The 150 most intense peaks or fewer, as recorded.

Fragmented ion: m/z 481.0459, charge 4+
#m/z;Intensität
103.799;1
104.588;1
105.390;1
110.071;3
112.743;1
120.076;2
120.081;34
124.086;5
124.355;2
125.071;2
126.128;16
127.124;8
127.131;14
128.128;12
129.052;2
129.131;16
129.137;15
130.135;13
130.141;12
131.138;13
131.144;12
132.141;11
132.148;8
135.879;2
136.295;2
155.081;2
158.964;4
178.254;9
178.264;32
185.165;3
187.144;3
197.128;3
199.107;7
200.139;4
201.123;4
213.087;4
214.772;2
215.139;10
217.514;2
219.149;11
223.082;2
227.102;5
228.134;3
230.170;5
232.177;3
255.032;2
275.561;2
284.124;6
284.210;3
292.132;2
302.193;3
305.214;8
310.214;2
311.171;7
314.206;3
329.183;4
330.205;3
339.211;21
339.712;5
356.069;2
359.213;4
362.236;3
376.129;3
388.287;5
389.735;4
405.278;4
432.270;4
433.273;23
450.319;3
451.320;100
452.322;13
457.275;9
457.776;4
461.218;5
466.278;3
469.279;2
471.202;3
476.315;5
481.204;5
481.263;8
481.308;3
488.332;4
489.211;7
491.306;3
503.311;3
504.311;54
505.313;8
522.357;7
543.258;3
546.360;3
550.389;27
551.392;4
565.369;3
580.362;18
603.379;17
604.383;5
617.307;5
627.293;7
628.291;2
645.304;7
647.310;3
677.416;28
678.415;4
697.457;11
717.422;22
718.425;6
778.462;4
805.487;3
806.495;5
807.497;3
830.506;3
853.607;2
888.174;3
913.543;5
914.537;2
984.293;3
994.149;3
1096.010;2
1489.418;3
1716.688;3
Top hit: [TMTpro]-GAAVNLTLVTPEK[TMTpro] (confidence 99%)
Modified residues: a TMTpro tag on the N-terminus and a TMTpro tag on K13 | Calculated monoisotopic mass: 1920.1541 Da | Precursor error: +0.2 ppm | Matched intensity: 62% | Backbone bonds with an ion: 10 of 12 | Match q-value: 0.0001 | Precursor neutral mass: 1920.154 Da
Fragment assignments: 451.320 -> y1; 504.311 -> b3; 677.416 -> y3; 433.273 -> b2; 717.422 -> b5; 339.211 -> y3++; 580.362 -> y2; 603.379 -> b4; 126.128 -> tag reporter; 129.131 -> tag reporter; 129.137 -> tag reporter; 127.131 -> tag reporter; 130.135 -> tag reporter; 452.322 -> y1 M+1; 131.138 -> tag reporter; 128.128 -> tag reporter; 130.141 -> tag reporter; 131.144 -> tag reporter; 132.141 -> tag reporter; 215.139 -> int(LT); 305.214 -> tag ion; 505.313 -> b3 M+1; 132.148 -> tag reporter; 127.124 -> tag reporter; 311.171 -> int(NLT-H2O); 199.107 -> int(TP); 718.425 -> b5 M+1; 476.315 -> a3; 604.383 -> b4 M+1; 913.543 -> b7-H2O; 227.102 -> int(PE); 339.712 -> y3++ M+1; 405.278 -> a2; 389.735 -> y4++; 201.123 -> int(VT); 778.462 -> y4; 678.415 -> y3 M+1; 200.139 -> int(NL-CO); 329.183 -> int(NLT); 228.134 -> int(NL); 187.144 -> int(LT-CO); 362.236 -> b1; 314.206 -> int(TLV); 830.506 -> b6; 197.128 -> int(LT-H2O); 330.205 -> y3-H2O++

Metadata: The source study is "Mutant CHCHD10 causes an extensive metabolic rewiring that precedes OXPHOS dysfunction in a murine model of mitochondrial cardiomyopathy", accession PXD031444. Sampled organism(s): Mus musculus. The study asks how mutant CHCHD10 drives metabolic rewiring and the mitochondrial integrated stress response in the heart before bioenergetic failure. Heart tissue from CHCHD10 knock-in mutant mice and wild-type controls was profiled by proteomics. The sample: material: heart. The peptides come from proteins digested with trypsin. Acquisition details: instrument Orbitrap Fusion Lumos, fragmentation HCD.